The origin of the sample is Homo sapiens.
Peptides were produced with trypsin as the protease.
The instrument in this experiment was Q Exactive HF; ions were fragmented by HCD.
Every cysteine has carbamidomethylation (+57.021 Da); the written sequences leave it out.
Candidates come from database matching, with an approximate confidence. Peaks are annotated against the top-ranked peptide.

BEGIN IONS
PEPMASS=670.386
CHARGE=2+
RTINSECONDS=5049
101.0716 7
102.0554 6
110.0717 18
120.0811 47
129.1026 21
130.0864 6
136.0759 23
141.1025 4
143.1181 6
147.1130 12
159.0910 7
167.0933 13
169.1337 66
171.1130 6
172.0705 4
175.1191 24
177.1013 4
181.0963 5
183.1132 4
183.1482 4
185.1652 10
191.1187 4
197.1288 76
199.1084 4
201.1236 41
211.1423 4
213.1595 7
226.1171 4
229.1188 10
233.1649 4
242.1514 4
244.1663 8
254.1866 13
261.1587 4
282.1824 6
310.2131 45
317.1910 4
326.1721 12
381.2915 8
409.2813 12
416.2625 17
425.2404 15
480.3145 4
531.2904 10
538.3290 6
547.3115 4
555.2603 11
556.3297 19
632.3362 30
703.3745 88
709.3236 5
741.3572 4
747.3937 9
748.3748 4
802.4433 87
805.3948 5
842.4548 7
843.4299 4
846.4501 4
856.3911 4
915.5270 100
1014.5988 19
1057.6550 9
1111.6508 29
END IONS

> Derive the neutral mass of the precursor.
Result 1338.757 Da; calc: (m/z − 1.00728) × 2.

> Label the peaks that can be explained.
y1 +R (175.1191), y3 +AA (317.1910), y4 +V (416.2625), y5 +D (531.2904), y6 +T (632.3362), y7 +A (703.3745), y8 +V (802.4433), y9 +L (915.5270), y10 +V (1014.5988), y11 +P (1111.6508), y11 2+ (556.3297), b2 +DI (229.1188), b3 +P (326.1721), b4 +V (425.2404), b5 +L (538.3290), a2 (201.1236), int. VA-CO (143.1181), int. PV-CO (169.1337), int. VA (171.1130), int. IP-CO (183.1482), int. VL-CO (185.1652), int. PV (197.1288), int. IP (211.1423), int. VL (213.1595), int. VAA (242.1514), int. IPV (310.2131), int. PVLV (409.2813)

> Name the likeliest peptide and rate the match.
{"DIPVLVATDVAAR": "99%"}

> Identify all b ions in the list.
b2, b3, b4 and b5.